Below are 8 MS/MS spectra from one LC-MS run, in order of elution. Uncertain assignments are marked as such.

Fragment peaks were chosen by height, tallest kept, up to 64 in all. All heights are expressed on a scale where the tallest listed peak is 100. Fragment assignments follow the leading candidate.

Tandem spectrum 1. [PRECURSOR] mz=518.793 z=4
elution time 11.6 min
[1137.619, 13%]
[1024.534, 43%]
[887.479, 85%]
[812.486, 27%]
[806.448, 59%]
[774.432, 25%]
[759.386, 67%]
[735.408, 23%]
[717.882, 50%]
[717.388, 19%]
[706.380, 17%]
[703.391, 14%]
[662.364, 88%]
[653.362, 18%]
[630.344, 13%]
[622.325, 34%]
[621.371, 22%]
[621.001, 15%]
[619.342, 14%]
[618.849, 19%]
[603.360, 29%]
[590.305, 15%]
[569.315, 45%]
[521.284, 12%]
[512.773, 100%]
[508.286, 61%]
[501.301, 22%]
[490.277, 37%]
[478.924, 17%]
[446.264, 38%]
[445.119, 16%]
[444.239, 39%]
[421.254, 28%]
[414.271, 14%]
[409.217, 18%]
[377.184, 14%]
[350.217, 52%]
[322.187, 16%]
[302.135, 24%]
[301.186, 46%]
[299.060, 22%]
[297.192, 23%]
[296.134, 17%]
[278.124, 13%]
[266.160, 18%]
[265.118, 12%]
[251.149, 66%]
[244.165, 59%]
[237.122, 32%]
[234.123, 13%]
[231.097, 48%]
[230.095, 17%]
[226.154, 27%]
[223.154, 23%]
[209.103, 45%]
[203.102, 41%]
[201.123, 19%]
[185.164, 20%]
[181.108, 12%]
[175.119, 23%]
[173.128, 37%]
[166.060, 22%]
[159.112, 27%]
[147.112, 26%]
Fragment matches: nothing assigned
Candidate: not identified
Neutral mass: 2071.143 Da

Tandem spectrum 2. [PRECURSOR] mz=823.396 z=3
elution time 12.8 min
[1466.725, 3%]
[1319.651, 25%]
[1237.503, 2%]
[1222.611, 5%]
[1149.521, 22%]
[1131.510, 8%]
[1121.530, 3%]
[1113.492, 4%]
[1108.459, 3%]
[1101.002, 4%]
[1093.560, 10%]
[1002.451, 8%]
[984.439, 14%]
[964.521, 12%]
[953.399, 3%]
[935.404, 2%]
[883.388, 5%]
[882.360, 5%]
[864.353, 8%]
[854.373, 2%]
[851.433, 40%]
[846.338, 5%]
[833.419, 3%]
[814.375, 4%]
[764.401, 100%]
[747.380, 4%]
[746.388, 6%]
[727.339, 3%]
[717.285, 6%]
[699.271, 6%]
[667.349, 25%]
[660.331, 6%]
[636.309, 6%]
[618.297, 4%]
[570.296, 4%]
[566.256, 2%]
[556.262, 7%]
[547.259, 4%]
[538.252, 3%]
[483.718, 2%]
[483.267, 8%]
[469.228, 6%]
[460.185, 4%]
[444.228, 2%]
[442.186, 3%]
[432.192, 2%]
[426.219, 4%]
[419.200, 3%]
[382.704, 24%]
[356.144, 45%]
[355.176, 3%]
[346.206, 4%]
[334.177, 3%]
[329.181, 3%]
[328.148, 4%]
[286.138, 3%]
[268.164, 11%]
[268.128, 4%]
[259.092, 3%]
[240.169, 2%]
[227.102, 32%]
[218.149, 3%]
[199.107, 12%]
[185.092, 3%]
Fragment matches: 218.15 -> y2 +AK | 346.21 -> y3 +Q | 483.27 -> y4 +H | 570.30 -> y5 +S | 667.35 -> y6 +P | 334.18 -> y6++ | 764.40 -> y7 +P | 382.70 -> y7++ | 851.43 -> y8 +S | 426.22 -> y8++ | 964.52 -> y9 +L | 1093.56 -> y10 +E | 1222.61 -> y11 +E | 1319.65 -> y12 +P | 660.33 -> y12++ | 1466.73 -> y13 +F | 1101.00 -> y20++ | 268.16 -> b3 +APV | 727.34 -> b7 | 814.38 -> b8 +S | 1002.45 -> b10 +ST | 1149.52 -> b11 +F | 329.18 -> y3-NH3 | 746.39 -> y7-H2O | 747.38 -> y7-NH3 | 833.42 -> y8-H2O | 883.39 -> b9-H2O | 984.44 -> b10-H2O | 1131.51 -> b11-H2O | 240.17 -> a3 | 1121.53 -> a11 | 185.09 -> internal-PS | 199.11 -> internal-PE-CO | 227.10 -> internal-PE | 259.09 -> internal-EE | 268.13 -> internal-PST-H2O | 286.14 -> internal-PST | 356.14 -> internal-PEE | 419.20 -> internal-PPSH | 460.19 -> internal-PSTC[Propionamide] | 469.23 -> internal-PEEL | 547.26 -> internal-PPSHQ | 556.26 -> internal-PEELS | 618.30 -> internal-PPSHQA
Candidate: APVPSTC[Propionamide]SSTFPEELSPPSHQAK 70%; another sequence or form 30%
Neutral mass: 2467.166 Da

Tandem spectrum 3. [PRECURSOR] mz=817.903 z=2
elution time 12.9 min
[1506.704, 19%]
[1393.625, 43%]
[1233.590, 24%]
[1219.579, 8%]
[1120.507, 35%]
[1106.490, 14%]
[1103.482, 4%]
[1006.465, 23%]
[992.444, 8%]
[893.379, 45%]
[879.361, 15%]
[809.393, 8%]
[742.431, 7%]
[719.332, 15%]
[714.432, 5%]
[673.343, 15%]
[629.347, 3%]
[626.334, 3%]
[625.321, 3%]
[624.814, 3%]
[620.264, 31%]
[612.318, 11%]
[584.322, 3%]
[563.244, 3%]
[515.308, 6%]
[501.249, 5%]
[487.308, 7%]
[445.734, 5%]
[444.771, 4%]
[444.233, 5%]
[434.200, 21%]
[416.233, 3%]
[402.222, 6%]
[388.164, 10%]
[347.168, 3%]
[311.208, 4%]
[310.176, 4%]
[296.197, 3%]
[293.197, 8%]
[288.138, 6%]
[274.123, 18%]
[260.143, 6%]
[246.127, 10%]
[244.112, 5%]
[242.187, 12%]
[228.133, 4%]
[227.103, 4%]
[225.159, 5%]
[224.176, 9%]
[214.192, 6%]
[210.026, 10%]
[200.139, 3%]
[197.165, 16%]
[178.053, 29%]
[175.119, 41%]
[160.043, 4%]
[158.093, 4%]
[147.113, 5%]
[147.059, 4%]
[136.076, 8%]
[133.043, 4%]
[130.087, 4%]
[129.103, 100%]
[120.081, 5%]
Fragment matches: 175.12 -> y1 +R | 347.17 -> y3 +GD | 434.20 -> y4 +S | 563.24 -> y5 +E | 620.26 -> y6 +G | 719.33 -> y7 +V | 893.38 -> y8 +C[Propionamide] | 1006.47 -> y9 +I | 1120.51 -> y10 +N | 1233.59 -> y11 +L | 1393.63 -> y12 +C[Carbamidomethyl] | 1506.70 -> y13 +L | 242.19 -> b2 +KL | 402.22 -> b3 +C[Carbamidomethyl] | 515.31 -> b4 +L | 629.35 -> b5 +N | 742.43 -> b6 +I | 158.09 -> y1-NH3 | 1103.48 -> y10-NH3 | 224.18 -> b2-H2O | 225.16 -> b2-NH3 | 612.32 -> b5-NH3 | 214.19 -> a2 | 487.31 -> a4 | 714.43 -> a6 | 809.39 -> parent-NH3++ | 200.14 -> internal-LN-CO | 228.13 -> internal-LN | 246.13 -> internal-LC[Carbamidomethyl]-CO | 260.14 -> internal-IC[Propionamide]-CO | 274.12 -> internal-LC[Carbamidomethyl] | 288.14 -> internal-IC[Propionamide] | 388.16 -> internal-C[Carbamidomethyl]LN | 501.25 -> internal-LC[Carbamidomethyl]LN | 133.04 -> imm C(cam)
Candidate: KLC[Carbamidomethyl]LNIC[Propionamide]VGESGDR 90%
Neutral mass: 1633.791 Da

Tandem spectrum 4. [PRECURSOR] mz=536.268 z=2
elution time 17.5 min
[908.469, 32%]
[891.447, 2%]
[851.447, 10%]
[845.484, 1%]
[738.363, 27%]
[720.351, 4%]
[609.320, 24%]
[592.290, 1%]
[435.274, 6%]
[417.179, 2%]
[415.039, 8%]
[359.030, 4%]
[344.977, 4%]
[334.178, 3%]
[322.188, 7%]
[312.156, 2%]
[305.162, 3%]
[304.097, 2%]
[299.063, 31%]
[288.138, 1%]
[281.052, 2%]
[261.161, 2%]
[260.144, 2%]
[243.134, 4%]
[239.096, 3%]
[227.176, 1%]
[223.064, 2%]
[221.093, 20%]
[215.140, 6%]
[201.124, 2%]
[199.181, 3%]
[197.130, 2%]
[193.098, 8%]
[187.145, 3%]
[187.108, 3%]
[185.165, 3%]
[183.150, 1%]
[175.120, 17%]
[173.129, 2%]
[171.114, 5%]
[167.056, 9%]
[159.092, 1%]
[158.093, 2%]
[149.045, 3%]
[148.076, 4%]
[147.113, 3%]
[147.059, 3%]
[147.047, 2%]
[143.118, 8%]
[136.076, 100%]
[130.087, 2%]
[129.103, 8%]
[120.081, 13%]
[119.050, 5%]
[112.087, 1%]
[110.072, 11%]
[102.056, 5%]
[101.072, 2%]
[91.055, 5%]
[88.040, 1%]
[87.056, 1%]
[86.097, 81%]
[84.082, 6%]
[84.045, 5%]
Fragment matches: 175.12 -> y1 +R | 322.19 -> y2 +F | 435.27 -> y3 +L | 609.32 -> y4 +C[Propionamide] | 305.16 -> y4++ | 738.36 -> y5 +E | 851.45 -> y6 +L | 908.47 -> y7 +G | 221.09 -> b2 +YG | 334.18 -> b3 +L | 158.09 -> y1-NH3 | 592.29 -> y4-NH3 | 720.35 -> y5-H2O | 891.45 -> y7-NH3 | 193.10 -> a2 | 143.12 -> internal-GL-CO | 171.11 -> internal-GL | 215.14 -> internal-LE-CO | 243.13 -> internal-LE | 260.14 -> internal-C[Propionamide]L-CO | 261.16 -> internal-LF | 288.14 -> internal-C[Propionamide]L | 304.10 -> internal-EC[Propionamide] | 417.18 -> internal-LEC[Propionamide] | 84.05 -> imm E-H2O | 86.10 -> imm L/I | 102.06 -> imm E | 112.09 -> imm R-NH3 | 120.08 -> imm F | 136.08 -> imm Y
Candidate: YGLEC[Propionamide]LFR 90%
Neutral mass: 1070.521 Da

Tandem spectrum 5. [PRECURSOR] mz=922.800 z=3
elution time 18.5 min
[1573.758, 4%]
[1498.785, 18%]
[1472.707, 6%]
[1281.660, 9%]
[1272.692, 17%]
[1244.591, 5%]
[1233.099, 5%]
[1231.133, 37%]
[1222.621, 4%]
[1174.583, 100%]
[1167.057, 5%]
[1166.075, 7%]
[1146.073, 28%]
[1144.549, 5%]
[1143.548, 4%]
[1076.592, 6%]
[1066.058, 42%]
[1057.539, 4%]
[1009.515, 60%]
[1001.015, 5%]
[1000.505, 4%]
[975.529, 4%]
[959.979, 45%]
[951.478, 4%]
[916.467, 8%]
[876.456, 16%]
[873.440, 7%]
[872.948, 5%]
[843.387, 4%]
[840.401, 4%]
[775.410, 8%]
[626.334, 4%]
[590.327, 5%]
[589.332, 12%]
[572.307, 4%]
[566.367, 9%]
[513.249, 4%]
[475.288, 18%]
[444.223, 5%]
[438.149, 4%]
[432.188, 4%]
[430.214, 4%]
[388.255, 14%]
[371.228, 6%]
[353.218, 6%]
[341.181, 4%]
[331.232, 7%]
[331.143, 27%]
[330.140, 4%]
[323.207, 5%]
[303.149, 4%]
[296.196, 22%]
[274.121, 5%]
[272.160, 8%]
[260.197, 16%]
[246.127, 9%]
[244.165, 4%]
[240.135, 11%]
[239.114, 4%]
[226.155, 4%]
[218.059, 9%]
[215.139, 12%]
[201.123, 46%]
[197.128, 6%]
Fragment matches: nothing assigned
Candidate: no reliable match
Neutral mass: 2765.378 Da

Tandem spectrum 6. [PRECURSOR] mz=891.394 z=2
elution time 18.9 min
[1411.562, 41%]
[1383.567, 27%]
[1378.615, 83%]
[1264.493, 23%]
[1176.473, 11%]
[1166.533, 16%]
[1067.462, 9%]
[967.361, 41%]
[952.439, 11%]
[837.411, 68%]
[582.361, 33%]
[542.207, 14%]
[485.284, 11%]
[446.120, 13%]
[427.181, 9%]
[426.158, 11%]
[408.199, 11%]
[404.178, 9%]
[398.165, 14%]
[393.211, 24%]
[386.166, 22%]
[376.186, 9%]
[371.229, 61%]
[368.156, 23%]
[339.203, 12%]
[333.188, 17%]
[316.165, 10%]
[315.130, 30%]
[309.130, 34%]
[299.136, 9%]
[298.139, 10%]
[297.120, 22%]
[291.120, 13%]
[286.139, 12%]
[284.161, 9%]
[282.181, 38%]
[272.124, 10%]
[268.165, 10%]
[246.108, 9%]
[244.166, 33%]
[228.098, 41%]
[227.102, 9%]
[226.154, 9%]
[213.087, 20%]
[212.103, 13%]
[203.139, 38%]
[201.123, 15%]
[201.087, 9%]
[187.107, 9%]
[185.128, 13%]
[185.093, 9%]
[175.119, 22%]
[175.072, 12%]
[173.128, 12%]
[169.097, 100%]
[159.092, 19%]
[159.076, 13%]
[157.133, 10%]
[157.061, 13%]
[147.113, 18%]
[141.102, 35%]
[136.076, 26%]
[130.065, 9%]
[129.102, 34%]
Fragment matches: 203.14 -> y2 +LA | 371.23 -> y4 +PA | 1067.46 -> y10 | 1166.53 -> y11 +V | 1378.62 -> y13 +PD | 175.07 -> b2 +SS | 246.11 -> b3 +A | 404.18 -> b5 +SA | 967.36 -> b10 | 1264.49 -> b13 +PEA | 1411.56 -> b14 +F | 185.13 -> y2-H2O | 157.06 -> b2-H2O | 228.10 -> b3-H2O | 315.13 -> b4-H2O | 386.17 -> b5-H2O | 376.19 -> a5 | 1383.57 -> a14 | 282.18 -> internal-PAL | 298.14 -> internal-PEA | 316.17 -> internal-AFP
Candidate: SSASAPDVDDPEAFPALA plus a sodium ion in place of a proton (+21.982 Da), site not determined 90%
Neutral mass: 1780.773 Da

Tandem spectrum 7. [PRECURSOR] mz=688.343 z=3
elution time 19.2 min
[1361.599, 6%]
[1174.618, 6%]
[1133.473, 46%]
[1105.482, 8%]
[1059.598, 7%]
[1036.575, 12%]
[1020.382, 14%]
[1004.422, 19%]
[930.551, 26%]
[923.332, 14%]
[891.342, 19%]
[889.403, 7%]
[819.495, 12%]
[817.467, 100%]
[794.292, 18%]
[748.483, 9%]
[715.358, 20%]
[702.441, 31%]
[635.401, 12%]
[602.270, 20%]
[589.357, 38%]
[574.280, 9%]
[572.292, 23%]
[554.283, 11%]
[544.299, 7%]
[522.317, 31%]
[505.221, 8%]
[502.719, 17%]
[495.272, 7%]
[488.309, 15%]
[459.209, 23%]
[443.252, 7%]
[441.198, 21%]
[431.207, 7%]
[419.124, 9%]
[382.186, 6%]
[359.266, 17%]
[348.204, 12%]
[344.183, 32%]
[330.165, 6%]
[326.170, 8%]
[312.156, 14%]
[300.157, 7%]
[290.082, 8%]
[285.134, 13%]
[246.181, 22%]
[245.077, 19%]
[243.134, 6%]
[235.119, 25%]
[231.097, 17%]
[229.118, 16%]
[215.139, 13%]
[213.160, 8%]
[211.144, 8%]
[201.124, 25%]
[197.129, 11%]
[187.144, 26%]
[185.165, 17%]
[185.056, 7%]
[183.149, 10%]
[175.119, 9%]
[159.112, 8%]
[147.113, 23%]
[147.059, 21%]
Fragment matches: 147.11 -> y1 +K | 246.18 -> y2 +V | 359.27 -> y3 +L | 488.31 -> y4 +E | 589.36 -> y5 +T | 702.44 -> y6 +L | 817.47 -> y7 +D | 930.55 -> y8 +I | 1059.60 -> y9 +E | 1174.62 -> y10 +D | 211.14 -> b2 +IP | 348.20 -> b3 +H | 495.27 -> b4 +F | 715.36 -> b6 +GY | 889.40 -> b7 +C[Propionamide] | 1004.42 -> b8 +D | 502.72 -> b8++ | 1133.47 -> b9 +E | 183.15 -> a2 | 1105.48 -> a9 | 185.17 -> internal-LV-CO | 187.14 -> internal-LT-CO | 197.13 -> internal-LT-H2O | 201.12 -> internal-ID-CO | 213.16 -> internal-LV | 215.14 -> internal-LT | 229.12 -> internal-ID | 231.10 -> internal-TE | 235.12 -> internal-PH | 243.13 -> internal-EI | 245.08 -> internal-DE | 285.13 -> internal-HF | 290.08 -> internal-C[Propionamide]D | 312.16 -> internal-DLT-H2O | 326.17 -> internal-LTE-H2O | 330.17 -> internal-DLT | 344.18 -> internal-LTE | 382.19 -> internal-PHF | 419.12 -> internal-C[Propionamide]DE | 443.25 -> internal-IDLT | 459.21 -> internal-DLTE | 505.22 -> internal-HFGY | 602.27 -> internal-PHFGY
Candidate: IPHFGYC[Propionamide]DEIDLTELVK 90%
Neutral mass: 2062.007 Da

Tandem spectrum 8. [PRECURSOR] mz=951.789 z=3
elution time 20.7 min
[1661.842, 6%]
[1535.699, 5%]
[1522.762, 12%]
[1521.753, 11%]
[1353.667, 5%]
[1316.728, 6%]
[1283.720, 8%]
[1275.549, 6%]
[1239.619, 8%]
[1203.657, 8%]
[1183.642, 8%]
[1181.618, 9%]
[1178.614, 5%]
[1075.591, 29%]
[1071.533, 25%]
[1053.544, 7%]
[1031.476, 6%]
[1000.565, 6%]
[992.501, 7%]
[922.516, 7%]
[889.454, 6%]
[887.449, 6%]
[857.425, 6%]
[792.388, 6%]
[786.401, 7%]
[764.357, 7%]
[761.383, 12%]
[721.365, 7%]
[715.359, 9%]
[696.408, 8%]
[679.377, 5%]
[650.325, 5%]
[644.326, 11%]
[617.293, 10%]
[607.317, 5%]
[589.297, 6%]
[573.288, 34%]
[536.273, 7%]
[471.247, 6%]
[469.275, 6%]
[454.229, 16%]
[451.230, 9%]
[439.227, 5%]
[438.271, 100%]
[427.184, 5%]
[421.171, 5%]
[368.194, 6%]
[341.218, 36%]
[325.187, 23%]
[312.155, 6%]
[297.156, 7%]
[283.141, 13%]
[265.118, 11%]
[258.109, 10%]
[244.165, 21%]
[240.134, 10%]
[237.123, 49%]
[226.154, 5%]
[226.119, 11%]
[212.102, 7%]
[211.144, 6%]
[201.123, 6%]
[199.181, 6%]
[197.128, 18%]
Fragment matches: nothing assigned
Candidate: not identified
Neutral mass: 2852.345 Da

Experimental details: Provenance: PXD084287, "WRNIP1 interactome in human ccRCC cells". Sample species: Homo sapiens. WRNIP1 was immunoprecipitated from human clear cell renal cell carcinoma 786-O cells, treated with the proteasome inhibitor MG132, to identify its binding partners by mass spectrometry. Recorded for this sample: strain: 786-O; material: cell lysate immunoprecipitate; health: clear cell renal cell carcinoma; treatment: MG132; time: 6 h; extract: anti-WRNIP1 immunoprecipitation. Proteins were cut into peptides with trypsin. Setup: Q Exactive HF, HCD.